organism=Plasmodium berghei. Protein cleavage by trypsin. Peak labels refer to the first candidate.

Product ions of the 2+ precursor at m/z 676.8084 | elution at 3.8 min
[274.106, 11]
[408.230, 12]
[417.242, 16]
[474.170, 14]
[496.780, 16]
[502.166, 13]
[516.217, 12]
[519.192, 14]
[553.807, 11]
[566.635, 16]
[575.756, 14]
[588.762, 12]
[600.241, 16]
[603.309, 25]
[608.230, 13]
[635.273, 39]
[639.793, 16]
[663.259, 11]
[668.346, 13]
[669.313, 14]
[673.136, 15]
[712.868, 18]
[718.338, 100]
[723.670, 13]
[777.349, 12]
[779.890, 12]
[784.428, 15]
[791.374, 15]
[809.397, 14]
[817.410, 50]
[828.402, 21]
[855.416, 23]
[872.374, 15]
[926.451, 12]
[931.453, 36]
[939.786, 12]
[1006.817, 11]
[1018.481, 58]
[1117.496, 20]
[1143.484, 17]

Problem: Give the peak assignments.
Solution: 417.242 = y4, 603.309 = y6, 718.338 = y7, 817.410 = y8, 931.453 = y9, 1018.481 = y10, 635.273 = b6, 639.793 = y12-NH3^2+, 519.192 = b5-NH3

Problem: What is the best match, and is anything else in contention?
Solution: GYNSNVDGEGNVK
Confidence: 0.99